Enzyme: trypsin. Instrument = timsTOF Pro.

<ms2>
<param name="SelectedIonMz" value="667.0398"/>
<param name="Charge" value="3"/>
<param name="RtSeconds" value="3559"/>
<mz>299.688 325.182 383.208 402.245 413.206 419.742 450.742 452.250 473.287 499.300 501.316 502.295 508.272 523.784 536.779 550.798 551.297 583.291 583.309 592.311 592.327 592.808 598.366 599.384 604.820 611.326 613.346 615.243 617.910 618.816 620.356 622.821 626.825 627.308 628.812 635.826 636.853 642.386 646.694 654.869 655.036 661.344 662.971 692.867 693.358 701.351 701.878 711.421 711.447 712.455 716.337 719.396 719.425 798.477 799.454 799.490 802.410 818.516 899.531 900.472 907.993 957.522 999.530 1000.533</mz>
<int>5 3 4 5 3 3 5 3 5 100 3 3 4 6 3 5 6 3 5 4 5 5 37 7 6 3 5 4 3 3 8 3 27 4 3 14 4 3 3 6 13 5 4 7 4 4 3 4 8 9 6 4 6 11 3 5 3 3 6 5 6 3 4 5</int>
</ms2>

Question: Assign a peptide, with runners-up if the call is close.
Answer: AISEKIQ(deam)EVTTSLVPGAVR
Probability correct: 95%

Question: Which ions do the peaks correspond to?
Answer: y4 (402.245); y5 (499.300); y6 (598.366); y6++ (299.688); y7 (711.447); y8 (798.477); y9 (899.531); y17++ (907.993); b6 (642.386); b8 (900.472); b8++ (450.742); b9 (999.530); b10++ (550.798); b11-H2O++ (592.311); b11-NH3++ (592.808); b12-H2O++ (635.826); b13-NH3++ (692.867); b10++ isotope (551.297)